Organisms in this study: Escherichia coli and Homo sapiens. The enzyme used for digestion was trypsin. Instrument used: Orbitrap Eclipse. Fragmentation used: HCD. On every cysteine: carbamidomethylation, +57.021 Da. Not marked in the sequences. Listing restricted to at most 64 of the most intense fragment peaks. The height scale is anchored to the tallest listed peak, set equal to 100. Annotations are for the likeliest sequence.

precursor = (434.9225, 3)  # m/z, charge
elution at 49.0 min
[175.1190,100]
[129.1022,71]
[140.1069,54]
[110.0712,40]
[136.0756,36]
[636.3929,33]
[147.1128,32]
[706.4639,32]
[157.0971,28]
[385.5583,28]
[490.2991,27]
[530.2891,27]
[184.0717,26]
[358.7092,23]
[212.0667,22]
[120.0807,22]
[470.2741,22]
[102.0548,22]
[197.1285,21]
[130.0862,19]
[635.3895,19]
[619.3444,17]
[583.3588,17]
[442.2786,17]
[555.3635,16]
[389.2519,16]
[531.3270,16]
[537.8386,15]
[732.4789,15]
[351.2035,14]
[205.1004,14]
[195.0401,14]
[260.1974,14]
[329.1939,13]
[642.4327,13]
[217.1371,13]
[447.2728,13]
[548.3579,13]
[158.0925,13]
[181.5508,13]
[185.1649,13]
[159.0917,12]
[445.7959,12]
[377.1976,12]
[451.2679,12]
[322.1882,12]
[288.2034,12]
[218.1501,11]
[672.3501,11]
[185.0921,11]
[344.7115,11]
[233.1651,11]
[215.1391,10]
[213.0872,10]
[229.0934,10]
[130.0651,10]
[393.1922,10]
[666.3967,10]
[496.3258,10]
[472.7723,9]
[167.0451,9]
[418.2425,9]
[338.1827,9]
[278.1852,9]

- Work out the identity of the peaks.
  147.1128: y1 +K
260.1974: y2 +I
496.3258: y4 +HV
706.4639: y6 +PL
445.7959: y7^2 +K(+56.03)
537.8386: y9^2 +PS
229.0934: b2 +NN
129.1022: y1-H2O
130.0862: y1-NH3
212.0667: b2-NH3
110.0712: immonium H

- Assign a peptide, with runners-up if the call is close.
  NNPSK(+56.03)PLHVIK, probability 90%

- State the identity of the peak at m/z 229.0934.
  m/z 229.0934 is labelled b2, which refers to the first 2 residues (NN), charge 1+.

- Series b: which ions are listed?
  b2.

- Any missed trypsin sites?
  No, none.